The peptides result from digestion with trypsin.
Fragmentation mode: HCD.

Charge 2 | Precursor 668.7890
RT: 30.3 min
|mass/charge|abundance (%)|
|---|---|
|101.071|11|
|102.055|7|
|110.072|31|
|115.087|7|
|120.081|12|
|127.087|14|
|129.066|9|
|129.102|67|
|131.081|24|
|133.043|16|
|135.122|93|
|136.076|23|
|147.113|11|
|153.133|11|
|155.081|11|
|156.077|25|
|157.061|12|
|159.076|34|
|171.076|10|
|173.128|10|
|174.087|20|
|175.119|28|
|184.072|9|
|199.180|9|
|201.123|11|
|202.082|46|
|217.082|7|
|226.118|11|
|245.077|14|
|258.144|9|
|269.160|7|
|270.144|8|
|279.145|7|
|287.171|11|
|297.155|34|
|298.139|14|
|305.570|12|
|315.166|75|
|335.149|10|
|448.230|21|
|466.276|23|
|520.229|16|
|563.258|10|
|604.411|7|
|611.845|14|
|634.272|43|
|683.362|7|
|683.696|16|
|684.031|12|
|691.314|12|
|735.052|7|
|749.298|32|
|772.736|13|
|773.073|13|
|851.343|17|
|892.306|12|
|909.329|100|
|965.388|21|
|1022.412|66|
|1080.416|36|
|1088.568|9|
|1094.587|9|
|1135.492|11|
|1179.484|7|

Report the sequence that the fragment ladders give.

The neutral mass calculated from the precursor m/z 668.7890 and charge 2+ is 1335.563 Da.

y ladder from the C-terminus, baseline water + proton = 19.018:
y1 175.119: +156.101 = R
y2 335.149: +160.030 = C(+57.02)
y4 520.229: +185.080 = a gap that could be A + N, or G + Q
y5 634.272: +114.043 = N
y6 749.298: +115.026 = D
y7 909.329: +160.031 = C(+57.02)
y8 1022.412: +113.083 = L/I
y9 1135.492: +113.080 = L/I
Beyond the last y ion, up to the whole peptide (MH+): 201.08 = a gap that could be N + S

We read the b series from the N-terminus, starting from a proton (1.007):
b2 202.082: +201.075 = a gap that could be N + S
b3 315.166: +113.084 = L/I

Reading, N- to C-terminus: [201.075 Da]LLC(+57.02)DN[185.080 Da]C(+57.02)R (unresolved stretches are given as masses). Each L may be isoleucine.

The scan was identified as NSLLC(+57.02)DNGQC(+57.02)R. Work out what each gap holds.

201.075: NS, 201.075 by calculation
185.080: GQ, 185.080 by calculation
Total: 1335.566 Da calculated, 1335.563 Da from the precursor.

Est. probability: 99%
Labelled peaks: 101.071 -> imm. Q; 133.043 -> imm. C(cam); 173.128 -> internal SL-28; 174.087 -> a2; 175.119 -> y1; 184.072 -> b2-18; 201.123 -> internal SL; 202.082 -> b2; 287.171 -> a3; 297.155 -> b3-18; 298.139 -> b3-17; 315.166 -> b3; 335.149 -> y2; 520.229 -> y4; 634.272 -> y5; 749.298 -> y6; 892.306 -> y7-17; 909.329 -> y7; 1022.412 -> y8; 1135.492 -> y9